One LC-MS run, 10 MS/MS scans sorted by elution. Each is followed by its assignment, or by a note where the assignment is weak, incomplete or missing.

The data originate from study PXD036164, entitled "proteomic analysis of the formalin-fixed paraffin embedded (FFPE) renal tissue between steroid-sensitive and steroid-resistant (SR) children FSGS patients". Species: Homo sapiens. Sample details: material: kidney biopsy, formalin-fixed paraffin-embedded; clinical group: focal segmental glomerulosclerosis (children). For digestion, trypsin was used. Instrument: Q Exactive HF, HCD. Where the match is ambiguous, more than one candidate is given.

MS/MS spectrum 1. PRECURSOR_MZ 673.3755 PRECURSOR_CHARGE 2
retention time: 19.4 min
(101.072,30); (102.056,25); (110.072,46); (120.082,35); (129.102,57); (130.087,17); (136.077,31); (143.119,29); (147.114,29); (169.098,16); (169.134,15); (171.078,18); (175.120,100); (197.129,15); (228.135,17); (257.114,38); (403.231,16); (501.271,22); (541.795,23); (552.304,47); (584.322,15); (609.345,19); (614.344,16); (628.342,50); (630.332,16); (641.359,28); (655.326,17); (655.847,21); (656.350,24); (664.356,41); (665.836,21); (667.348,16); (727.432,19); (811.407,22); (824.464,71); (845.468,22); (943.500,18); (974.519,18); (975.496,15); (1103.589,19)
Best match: GASK[Dimethyl]EILSEVER (confidence 90%)
Interpreted peaks:
175.120 y1
664.356 precursor-H2O++
101.072 a2
102.056 imm E
845.468 y7
501.271 b5
609.345 y10++
727.432 b7
974.519 y8
943.500 b9
614.344 b6
403.231 y3

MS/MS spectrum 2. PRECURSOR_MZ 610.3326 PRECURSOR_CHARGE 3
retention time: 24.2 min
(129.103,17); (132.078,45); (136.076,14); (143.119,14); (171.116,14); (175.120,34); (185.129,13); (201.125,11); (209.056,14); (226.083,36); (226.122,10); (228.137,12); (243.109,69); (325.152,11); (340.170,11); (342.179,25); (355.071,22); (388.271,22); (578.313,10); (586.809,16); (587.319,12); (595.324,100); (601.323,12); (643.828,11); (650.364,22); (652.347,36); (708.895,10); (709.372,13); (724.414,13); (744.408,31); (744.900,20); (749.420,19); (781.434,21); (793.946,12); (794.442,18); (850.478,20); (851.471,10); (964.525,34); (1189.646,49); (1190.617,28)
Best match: NQVALNPQNTVFDAK[Methyl]R (confidence 85%) / anything else (confidence 15%)
Interpreted peaks:
595.324 y10++
243.109 b2
1189.646 y10
652.347 y11++
226.083 b2-NH3
964.525 y8
175.120 y1
744.408 y13++
342.179 b3
650.364 y5
388.271 y3
850.478 y7
749.420 y6
794.442 y14++ isotope
586.809 y10-NH3++
171.116 VA internal
143.119 VA-CO internal
185.129 AL internal
793.946 y14++
228.137 QV internal
643.828 y11-NH3++
201.125 TV internal
325.152 b3-NH3
708.895 y12++
226.122 PQ internal

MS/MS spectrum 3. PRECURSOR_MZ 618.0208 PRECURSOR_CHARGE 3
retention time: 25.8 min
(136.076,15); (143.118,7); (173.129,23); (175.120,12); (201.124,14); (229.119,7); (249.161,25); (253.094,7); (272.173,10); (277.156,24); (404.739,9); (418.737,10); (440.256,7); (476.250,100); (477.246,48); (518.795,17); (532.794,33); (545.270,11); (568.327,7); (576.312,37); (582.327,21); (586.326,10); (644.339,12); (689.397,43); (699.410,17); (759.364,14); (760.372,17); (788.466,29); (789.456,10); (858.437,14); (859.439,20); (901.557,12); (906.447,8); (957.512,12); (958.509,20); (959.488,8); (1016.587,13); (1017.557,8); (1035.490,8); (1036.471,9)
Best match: LDK[Methyl]SQIHDIVLVGGSTR (confidence 85%) / anything else (confidence 15%)
Interpreted peaks:
476.250 b8++
477.246 y5
689.397 y7
576.312 y6
532.794 b9++
788.466 y8
582.327 b10++
699.410 b6
201.124 a2
1016.587 y10
175.120 y1
901.557 y9
586.326 b5
418.737 b7++
229.119 b2
253.094 HD internal
440.256 b4-H2O

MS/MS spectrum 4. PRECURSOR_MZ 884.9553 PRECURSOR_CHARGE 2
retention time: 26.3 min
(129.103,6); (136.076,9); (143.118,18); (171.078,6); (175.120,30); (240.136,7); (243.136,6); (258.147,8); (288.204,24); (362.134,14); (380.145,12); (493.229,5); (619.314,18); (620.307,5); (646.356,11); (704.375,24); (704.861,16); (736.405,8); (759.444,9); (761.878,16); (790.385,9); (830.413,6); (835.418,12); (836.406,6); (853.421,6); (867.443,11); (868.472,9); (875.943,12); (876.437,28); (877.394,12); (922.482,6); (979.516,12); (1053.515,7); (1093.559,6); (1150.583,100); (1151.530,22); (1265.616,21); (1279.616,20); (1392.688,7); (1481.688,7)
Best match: no confident match

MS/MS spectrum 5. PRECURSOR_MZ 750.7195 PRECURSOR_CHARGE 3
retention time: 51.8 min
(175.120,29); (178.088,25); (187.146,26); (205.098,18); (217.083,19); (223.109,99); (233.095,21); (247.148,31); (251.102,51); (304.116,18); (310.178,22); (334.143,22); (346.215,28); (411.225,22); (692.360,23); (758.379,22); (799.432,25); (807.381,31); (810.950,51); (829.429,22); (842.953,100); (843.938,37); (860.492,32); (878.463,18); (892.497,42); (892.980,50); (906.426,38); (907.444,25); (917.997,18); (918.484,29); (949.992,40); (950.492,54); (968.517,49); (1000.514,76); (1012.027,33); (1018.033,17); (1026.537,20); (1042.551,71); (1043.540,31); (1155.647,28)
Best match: YSTDVSVDEVK[Methyl]ALASLM[Oxidation]TYK (confidence 85%) / anything else (confidence 15%)
Interpreted peaks:
842.953 y15++
223.109 a2
1000.514 y18++
950.492 y17++ isotope
810.950 y15-CH4SO++
251.102 b2
968.517 y18-CH4SO++
892.497 y16++
949.992 y17++
1155.647 y10
799.432 y14++
310.178 y2
758.379 y6
411.225 y3
829.429 y7
334.143 b3-H2O
233.095 b2-H2O
217.083 TD internal
304.116 STD internal
917.997 y17-CH4SO++

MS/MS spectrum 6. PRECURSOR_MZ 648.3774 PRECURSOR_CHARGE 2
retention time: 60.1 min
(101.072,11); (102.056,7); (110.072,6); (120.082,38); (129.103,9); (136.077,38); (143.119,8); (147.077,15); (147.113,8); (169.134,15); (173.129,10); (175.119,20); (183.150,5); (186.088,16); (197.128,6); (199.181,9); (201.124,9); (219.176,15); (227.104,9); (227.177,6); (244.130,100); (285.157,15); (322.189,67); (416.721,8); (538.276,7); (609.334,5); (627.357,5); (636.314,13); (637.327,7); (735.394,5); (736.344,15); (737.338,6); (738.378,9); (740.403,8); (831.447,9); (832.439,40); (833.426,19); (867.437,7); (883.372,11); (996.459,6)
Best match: ANVIASALAQIPQ (confidence 75%) / anything else (confidence 25%)
Interpreted peaks:
244.130 y2
186.088 b2
285.157 b3
147.077 y1
101.072 imm Q
227.104 y2-NH3
609.334 b7-H2O

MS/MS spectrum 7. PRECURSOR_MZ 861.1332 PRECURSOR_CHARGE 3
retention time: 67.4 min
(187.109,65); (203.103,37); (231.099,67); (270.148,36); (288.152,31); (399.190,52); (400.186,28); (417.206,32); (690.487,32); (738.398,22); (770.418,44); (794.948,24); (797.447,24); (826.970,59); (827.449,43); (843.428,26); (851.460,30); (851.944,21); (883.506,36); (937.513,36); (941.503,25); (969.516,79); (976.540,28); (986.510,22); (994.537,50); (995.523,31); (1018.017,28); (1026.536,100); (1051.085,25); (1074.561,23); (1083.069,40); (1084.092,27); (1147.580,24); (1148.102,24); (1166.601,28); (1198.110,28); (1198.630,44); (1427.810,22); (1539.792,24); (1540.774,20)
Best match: SVTELNGDIITNTM[Oxidation]TLGDIVFK[Dimethyl]R (confidence 35%) / anything else (confidence 65%)
Interpreted peaks:
1026.536 y18++
969.516 y17++
187.109 b2
826.970 y14++
399.190 b4-H2O
994.537 y18-CH4SO++
770.418 y13++
1083.069 y19++
883.506 y15++
937.513 y17-CH4SO++
270.148 b3-H2O
417.206 b4
288.152 b3
1198.110 y21++
1018.017 y18-NH3++
1051.085 y19-CH4SO++
1147.580 y20++
794.948 y14-CH4SO++
1539.792 y13
1074.561 y19-NH3++

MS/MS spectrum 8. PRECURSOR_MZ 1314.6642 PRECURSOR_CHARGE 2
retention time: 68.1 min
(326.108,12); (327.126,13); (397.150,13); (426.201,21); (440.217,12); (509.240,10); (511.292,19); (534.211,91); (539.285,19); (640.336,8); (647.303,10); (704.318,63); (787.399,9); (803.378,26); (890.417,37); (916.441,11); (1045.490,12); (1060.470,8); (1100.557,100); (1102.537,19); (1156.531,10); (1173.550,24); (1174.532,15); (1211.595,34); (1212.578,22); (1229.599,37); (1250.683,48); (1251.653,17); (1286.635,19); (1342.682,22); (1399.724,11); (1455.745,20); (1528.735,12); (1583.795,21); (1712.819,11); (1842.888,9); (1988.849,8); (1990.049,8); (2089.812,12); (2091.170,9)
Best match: LPDNVTFEEGALIEPLSVGIHAC[Trioxidation]R (confidence 85%) / anything else (confidence 15%)
Interpreted peaks:
1100.557 y10
534.211 y4
704.318 y6
1229.599 y11
890.417 y8
1211.595 y11-H2O
803.378 y7
1173.550 b11
1212.578 y11-NH3
1342.682 y12
1583.795 y15
426.201 PDNV internal
1455.745 y13
539.285 b5
511.292 a5
1286.635 b12
397.150 y3
1528.735 b14
326.108 y2
440.217 b4
1045.490 b9
916.441 b8
1399.724 b13
1156.531 b11-NH3
647.303 y5
787.399 b7
640.336 b6

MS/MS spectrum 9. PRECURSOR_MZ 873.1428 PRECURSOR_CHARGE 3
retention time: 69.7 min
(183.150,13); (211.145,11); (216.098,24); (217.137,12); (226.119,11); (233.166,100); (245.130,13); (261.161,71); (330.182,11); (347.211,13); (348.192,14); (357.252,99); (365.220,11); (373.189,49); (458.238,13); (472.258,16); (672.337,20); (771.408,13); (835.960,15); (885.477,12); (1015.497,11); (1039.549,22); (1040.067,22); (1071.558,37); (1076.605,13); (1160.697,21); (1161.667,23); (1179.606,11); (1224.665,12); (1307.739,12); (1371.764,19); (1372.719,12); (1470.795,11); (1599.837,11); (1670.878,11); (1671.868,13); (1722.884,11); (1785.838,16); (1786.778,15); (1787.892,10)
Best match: FLSQPFQVAEVFTGHM[Oxidation]GK[Formyl]LVPLK (confidence 70%) / anything else (confidence 30%)
Interpreted peaks:
233.166 a2
357.252 y3
261.161 b2
1071.558 y19++
216.098 SQ internal
672.337 PFQVAE internal
1371.764 y12
835.960 y15++
348.192 b3
183.150 PL-CO internal
245.130 PF internal
458.238 b4-H2O
1671.868 y15 isotope
885.477 y16++
1224.665 y11
1307.739 y12-CH4SO
211.145 PL internal
1179.606 b21++
1470.795 y13
1599.837 y14
1670.878 y15
226.119 QP internal
330.182 b3-H2O

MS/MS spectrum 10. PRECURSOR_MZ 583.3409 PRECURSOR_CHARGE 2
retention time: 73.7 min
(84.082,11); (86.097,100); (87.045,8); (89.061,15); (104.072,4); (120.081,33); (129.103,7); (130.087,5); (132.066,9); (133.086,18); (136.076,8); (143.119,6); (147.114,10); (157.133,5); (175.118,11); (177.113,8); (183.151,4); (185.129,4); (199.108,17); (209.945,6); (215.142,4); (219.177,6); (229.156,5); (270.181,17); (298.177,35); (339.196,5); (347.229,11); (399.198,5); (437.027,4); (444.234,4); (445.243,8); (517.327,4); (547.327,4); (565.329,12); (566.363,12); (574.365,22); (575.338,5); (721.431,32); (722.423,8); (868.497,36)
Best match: [Formyl]-VAVFFGGLSIK (confidence 90%)
Interpreted peaks:
86.097 imm L/I
868.497 y8
298.177 b3
120.081 imm F
721.431 y7
574.365 y6
199.108 b2
270.181 a3
84.082 imm K-NH3
347.229 y3
147.114 y1
445.243 b4
129.103 y1-H2O
130.087 y1-NH3
517.327 y5